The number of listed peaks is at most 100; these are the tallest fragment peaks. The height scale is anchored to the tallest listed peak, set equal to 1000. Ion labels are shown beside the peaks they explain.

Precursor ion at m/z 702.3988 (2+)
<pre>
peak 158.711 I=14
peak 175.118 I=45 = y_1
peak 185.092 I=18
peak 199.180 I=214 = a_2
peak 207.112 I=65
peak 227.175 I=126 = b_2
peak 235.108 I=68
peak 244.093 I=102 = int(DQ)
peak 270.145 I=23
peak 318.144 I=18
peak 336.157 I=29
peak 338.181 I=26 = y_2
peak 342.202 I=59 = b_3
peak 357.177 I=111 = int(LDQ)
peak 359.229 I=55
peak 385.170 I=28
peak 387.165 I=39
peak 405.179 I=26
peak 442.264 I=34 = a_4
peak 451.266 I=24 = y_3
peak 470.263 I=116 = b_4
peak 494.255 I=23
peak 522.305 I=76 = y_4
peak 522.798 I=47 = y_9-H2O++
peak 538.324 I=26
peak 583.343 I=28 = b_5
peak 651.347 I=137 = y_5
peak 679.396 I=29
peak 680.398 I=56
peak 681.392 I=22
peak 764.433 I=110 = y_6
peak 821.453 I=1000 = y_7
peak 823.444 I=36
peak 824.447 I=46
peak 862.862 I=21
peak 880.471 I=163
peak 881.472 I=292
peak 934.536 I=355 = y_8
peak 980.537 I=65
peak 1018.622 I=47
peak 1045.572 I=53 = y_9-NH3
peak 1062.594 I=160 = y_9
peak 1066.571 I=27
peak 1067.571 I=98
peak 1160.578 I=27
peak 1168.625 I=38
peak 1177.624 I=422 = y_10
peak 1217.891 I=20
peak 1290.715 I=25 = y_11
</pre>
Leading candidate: LLDQIGIEAIYR - secure, 99%
Molecular formula: C64H106N16O19; Calculated monoisotopic mass: 1402.7820 Da; Precursor mass error: +0.7 ppm; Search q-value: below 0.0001; Species: Ferrimicrobium acidiphilum; Neutral mass: 1402.783 Da; Residues the ladder does not order: none

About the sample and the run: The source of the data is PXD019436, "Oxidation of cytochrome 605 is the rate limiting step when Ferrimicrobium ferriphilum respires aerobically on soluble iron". Derived from Ferrimicrobium acidiphilum DSM 19497. The digestion used trypsin. Acquisition: HCD on Orbitrap Fusion.